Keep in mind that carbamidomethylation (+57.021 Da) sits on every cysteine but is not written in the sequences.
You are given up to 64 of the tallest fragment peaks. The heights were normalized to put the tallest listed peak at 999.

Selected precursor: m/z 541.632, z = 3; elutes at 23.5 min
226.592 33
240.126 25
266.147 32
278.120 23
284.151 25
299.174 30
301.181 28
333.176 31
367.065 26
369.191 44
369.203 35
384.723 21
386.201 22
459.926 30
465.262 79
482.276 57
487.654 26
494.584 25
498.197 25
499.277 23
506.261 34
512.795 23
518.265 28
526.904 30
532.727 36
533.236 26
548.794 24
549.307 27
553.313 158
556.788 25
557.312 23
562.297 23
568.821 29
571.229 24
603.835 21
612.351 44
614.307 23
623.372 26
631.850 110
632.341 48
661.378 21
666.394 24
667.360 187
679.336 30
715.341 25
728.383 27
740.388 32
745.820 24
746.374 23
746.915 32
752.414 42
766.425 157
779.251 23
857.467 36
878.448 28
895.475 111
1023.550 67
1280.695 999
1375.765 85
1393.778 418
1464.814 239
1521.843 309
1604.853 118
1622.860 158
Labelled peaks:
m/z 369.203: y3 +GHR
m/z 482.276: y4 +I
m/z 553.313: y5 +A
m/z 667.360: y6 +N
m/z 766.425: y7 +V
m/z 895.475: y8 +E
m/z 1023.550: y9 +K
m/z 568.821: y10^2 +L
m/z 612.351: y11^2 +S
m/z 1280.695: y12 +G
m/z 1393.778: y13 +I
m/z 1464.814: y14 +A
m/z 1521.843: y15 +G
m/z 857.467: b9
m/z 465.262: y4-17
m/z 878.448: y8-17
m/z 603.835: y11-17^2
m/z 631.850: y12-18^2
m/z 632.341: y12-17^2
m/z 1375.765: y13-18
m/z 752.414: y15-18^2
m/z 562.297: b12-18^2
Proposed peptide: TGAIGSLKEVNAIGHR
Confidence: 99%
Calculated monoisotopic mass: 1621.8900 Da
Intensity explained: 71%
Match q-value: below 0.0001
Neutral mass: 1621.874 Da
Order taken from the database: G14-R16

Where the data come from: Digest: trypsin.